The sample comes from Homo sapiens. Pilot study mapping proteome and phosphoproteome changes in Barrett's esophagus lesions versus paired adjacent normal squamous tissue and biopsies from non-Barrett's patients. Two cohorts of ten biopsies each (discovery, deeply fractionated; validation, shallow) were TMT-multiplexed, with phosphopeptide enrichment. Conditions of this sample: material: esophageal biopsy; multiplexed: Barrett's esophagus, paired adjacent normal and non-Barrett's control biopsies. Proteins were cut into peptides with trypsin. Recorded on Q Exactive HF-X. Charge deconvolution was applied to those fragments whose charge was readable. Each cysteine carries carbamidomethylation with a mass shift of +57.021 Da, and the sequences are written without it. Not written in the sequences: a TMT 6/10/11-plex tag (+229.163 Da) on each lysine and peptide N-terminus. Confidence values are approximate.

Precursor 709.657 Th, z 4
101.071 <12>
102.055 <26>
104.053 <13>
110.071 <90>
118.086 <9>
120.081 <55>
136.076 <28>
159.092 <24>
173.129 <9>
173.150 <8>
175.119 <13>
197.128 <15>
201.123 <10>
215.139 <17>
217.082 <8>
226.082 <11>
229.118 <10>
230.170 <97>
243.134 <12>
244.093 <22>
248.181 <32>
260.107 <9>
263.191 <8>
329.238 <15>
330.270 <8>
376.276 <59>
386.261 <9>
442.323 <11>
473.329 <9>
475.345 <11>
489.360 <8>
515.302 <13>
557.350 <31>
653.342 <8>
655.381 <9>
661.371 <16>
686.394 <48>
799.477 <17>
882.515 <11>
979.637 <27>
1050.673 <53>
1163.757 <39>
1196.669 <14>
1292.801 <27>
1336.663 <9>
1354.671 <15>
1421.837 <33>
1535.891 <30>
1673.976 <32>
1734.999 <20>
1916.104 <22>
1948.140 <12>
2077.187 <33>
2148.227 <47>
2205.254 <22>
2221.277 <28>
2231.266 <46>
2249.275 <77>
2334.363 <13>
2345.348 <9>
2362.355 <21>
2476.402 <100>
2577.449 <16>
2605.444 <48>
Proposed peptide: VGEFSGANKEKLEATINELV
Match confidence: very high
PTMs: only the fixed ones | Chemical formula: C118[13C]12H214N27[15N]3O39 | Theoretical neutral mass: 2834.5998 Da | Backbone bonds with an ion: 11 of 19 | Protein: Thioredoxin (TXN, P10599) | Residues: 86-105 | Species: Homo sapiens | Residues the ladder does not order: F4-L12
Annotation: imm. E 102.055, y1 118.086, imm. F 120.081, intact tag 230.170, b1 329.238, b2 386.261, b3 515.302, b12 1948.140, b13 2077.187, b14 2148.227, a15 2221.277, b15-18 2231.266, b15 2249.275, a16 2334.363, b16-17 2345.348, b16 2362.355, b17 2476.402, a18 2577.449, b18 2605.444